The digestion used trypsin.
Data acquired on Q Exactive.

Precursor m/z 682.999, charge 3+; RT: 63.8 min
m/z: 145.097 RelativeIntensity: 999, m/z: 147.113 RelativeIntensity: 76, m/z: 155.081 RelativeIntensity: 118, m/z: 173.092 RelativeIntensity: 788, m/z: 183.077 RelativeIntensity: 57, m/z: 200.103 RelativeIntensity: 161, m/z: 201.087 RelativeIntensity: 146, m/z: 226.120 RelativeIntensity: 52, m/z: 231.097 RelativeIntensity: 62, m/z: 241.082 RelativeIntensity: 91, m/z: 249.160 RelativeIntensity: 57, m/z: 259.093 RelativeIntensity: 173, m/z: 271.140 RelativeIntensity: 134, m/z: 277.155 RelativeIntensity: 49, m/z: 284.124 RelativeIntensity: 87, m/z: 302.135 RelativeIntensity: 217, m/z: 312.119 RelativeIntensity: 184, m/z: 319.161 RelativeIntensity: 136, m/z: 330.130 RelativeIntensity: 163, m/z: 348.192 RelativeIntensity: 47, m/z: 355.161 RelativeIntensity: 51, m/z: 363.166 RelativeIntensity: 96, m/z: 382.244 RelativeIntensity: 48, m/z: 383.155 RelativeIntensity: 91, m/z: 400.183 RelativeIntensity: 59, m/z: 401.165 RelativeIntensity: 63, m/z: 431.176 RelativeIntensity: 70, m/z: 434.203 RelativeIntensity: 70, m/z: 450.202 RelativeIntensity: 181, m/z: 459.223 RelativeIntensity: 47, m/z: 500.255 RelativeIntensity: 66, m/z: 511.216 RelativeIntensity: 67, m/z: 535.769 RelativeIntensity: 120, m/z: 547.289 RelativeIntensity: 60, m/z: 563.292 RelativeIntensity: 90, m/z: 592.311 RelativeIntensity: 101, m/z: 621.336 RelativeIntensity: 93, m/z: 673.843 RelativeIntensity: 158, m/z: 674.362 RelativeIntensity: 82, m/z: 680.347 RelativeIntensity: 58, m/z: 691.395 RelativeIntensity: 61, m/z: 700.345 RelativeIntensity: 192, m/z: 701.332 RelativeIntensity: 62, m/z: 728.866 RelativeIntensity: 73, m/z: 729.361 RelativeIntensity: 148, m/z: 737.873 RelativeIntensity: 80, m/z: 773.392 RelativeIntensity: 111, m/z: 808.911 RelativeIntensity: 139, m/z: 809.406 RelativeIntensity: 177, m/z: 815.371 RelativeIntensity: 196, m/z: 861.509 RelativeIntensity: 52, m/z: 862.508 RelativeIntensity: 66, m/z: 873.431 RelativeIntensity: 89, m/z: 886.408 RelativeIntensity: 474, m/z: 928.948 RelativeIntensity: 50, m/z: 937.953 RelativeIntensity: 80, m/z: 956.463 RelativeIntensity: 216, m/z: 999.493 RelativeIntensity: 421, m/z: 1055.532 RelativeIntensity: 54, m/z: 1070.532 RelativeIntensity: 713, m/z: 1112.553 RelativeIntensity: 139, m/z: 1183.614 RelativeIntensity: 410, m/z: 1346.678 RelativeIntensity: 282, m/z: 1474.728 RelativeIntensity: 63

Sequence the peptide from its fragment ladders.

Precursor neutral mass is 2045.975 Da (m/z 682.999, charge state 3+).

y ladder as read from the C-terminus, with water plus a proton (19.018) as the base:
y1 147.113: +128.095 = K
y3 319.161: +172.048 = a gap, perhaps D + G
y4 450.202: +131.041 = M
y5 563.292: +113.090 = L/I
y6 700.345: +137.053 = H
y7 815.371: +115.026 = D
y8 886.408: +71.037 = A
y9 999.493: +113.085 = L/I
y10 1070.532: +71.039 = A
y11 1183.614: +113.082 = L/I
y12 1346.678: +163.064 = Y
y13 1474.728: +128.050 = Q
Delta (MH+ - last y): 572.25 = an unread stretch

b ladder, read from the N-terminal end, beginning with a proton (1.007):
b2 173.092: +172.085 = a gap, perhaps A + T
b3 302.135: +129.043 = E
b4 431.176: +129.041 = E

Across the two ladders, b 431.176 to the complement of y 1474.728: 142.09 = tentatively A + A

So far the sequence reads {172.085}EE{142.09}QYLALADHLM{172.048}K, with masses in place of the unread parts. Read L as L or I.

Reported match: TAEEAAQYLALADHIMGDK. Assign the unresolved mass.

TA accounts for the 172.085 gap (calc. 172.085).
AA accounts for the 142.09 gap (calc. 142.074).
GD accounts for the 172.048 gap (calc. 172.048).
Total: 2045.973 Da calculated, 2045.975 Da from the precursor.

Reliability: 99%
Marked peaks:
a2: 145.097
y1: 147.113
b2-H2O: 155.081
b2: 173.092
int AE-H2O: 183.077
int AQ: 200.103
int AE: 201.087
int EE-CO: 231.097
int EE-H2O: 241.082
int YL-CO: 249.160
int EE: 259.093
int AAQ: 271.140
int YL: 277.155
b3-H2O: 284.124
b3: 302.135
int AEE-H2O: 312.119
y3: 319.161
int AEE: 330.130
int YLA: 348.192
int AQY: 363.166
int EAAQ: 400.183
int AEEA: 401.165
b4: 431.176
int AAQY: 434.203
y4: 450.202
y9²⁺: 500.255
y10²⁺: 535.769
y5: 563.292
y11²⁺: 592.311
y12²⁺: 673.843
y6: 700.345
y13-H2O²⁺: 728.866
y13-NH3²⁺: 729.361
y13²⁺: 737.873
y14²⁺: 773.392
y15²⁺: 808.911
y15²⁺ M+1: 809.406
y7: 815.371
y16²⁺: 873.431
y8: 886.408
y17-H2O²⁺: 928.948
y17²⁺: 937.953
y9: 999.493
y10: 1070.532
y11: 1183.614
y12: 1346.678
y13: 1474.728